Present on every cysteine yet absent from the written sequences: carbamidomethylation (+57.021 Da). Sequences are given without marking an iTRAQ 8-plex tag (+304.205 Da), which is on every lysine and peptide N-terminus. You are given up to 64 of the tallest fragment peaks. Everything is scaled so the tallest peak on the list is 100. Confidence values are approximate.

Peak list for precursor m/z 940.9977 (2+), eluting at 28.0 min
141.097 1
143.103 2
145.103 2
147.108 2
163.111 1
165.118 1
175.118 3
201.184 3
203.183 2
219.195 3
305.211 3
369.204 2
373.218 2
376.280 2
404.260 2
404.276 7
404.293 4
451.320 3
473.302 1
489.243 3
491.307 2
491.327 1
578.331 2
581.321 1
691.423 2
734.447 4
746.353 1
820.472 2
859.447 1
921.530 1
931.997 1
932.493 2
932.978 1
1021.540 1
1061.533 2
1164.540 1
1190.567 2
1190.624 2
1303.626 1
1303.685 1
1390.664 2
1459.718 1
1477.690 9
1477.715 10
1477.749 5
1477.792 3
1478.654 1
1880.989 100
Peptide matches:
* VSSLETTLQEANER - 0.99
Mods: only the fixed ones | Monoisotopic mass: 1879.9794 Da | Precursor mass error: +0.8 ppm | Bonds covered: 9 of 13 | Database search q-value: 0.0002 | Observed mass: 1879.981 Da | Stretches of unproven order: T7-L8, Q9-E10, A11-E13
Peak annotations:
* 175.118 = y1+
* 305.211 = intact tag
* 376.280 = a1+
* 404.276 = b1+
* 473.302 = b2-H2O+
* 489.243 = y4+
* 491.307 = b2+
* 691.423 = b4+
* 746.353 = y6+
* 820.472 = b5+
* 921.530 = b6+
* 931.997 = precursor-H2O++
* 932.493 = precursor-NH3++
* 1061.533 = y9+
* 1190.567 = y10+
* 1303.626 = y11+
* 1390.664 = y12+
* 1459.718 = y13-H2O+
* 1477.715 = y13+
* 1880.989 = precursor+

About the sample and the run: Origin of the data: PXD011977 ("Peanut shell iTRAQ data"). The biological source of the sample is Arachis hypogaea. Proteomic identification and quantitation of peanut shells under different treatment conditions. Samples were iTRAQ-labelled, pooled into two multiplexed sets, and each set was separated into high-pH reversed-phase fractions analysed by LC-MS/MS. Conditions of this sample: run type: fraction series; material: shell; extract: high-pH reversed-phase peptide fraction; itraq channels: mixed treatment conditions. Peptides were generated by digestion with trypsin. The experiment used TripleTOF 5600 as its mass spectrometer.